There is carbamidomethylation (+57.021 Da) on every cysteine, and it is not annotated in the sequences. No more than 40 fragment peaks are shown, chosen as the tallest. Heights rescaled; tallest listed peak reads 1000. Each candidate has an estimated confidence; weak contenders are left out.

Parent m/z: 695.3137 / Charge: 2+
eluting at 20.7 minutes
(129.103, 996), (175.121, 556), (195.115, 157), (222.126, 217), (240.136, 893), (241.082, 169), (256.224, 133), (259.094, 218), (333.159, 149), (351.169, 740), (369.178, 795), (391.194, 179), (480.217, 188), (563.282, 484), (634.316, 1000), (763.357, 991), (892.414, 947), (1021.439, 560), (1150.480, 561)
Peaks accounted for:
634.316,y6
763.357,y7
892.414,y8
240.136,b2
369.178,b3
351.169,b3-H2O
1150.480,y10
1021.439,y9
175.121,y1
563.282,y5
259.094,int. EE
222.126,b2-H2O
480.217,b4-H2O
391.194,y3
241.082,int. EE-H2O
First choice: (-17.03)-QKEEEEATASER
P(correct): 0.99
Runners-up: none found
Calculated mass: 1388.6056 Da
Mass error: +5.2 ppm
Matched intensity: 86%
Bond coverage: 8 of 11
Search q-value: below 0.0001
Neutral mass: 1388.613 Da
Order not shown by the fragments: Q1-K2, T8-A9, S10-E11

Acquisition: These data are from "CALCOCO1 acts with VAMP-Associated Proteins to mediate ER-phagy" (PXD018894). Species of origin: Homo sapiens. Conditions of this sample: strain: Flp-In T-REx HEK293; material: cell lysate; genotype: stable expression of EGFP-CALCOCO1; treatment: bait: EGFP-CALCOCO1; extract: GFP immunoprecipitate. Digestion of the proteins employed trypsin. Spectra from Q Exactive, fragmentation method HCD.